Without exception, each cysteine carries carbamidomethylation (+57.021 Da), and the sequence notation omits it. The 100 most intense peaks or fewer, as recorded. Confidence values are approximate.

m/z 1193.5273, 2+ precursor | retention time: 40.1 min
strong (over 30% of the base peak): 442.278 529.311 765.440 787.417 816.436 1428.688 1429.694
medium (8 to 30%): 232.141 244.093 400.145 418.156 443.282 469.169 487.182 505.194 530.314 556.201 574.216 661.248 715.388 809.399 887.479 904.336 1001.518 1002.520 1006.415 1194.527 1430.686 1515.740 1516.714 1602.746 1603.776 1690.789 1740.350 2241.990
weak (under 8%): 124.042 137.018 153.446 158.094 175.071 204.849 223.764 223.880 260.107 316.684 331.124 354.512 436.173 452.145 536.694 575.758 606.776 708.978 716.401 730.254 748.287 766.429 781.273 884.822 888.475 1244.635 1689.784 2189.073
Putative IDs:
* SSSSSSSSSSSPSNENATWSPLGR (0.99)
Precursor mass error: +3.5 ppm
Share of listed intensity explained: 62%
Residues the ladder does not order: P12-E15, P21-L22, G23-R24
Matched peaks:
* 158.094 = y(1)-NH3
* 175.071 = b(2)
* 232.141 = y(2)
* 244.093 = b(3)-H2O
* 331.124 = b(4)-H2O
* 418.156 = b(5)-H2O
* 436.173 = b(5)
* 442.278 = y(4)
* 443.282 = y(4) isotope
* 505.194 = b(6)-H2O
* 529.311 = y(5)
* 530.314 = y(5) isotope
* 715.388 = y(6)
* 816.436 = y(7)
* 887.479 = y(8)
* 888.475 = y(8) isotope
* 1001.518 = y(9)
* 1002.520 = y(9) isotope
* 1428.688 = y(13)
* 1429.694 = y(13) isotope
* 1430.686 = y(13) 2nd isotope
* 1602.746 = y(15)
* 1689.784 = y(16)
* 1690.789 = y(16) isotope

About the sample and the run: The biological material was derived from Homo sapiens. The peptide ions were fragmented by HCD.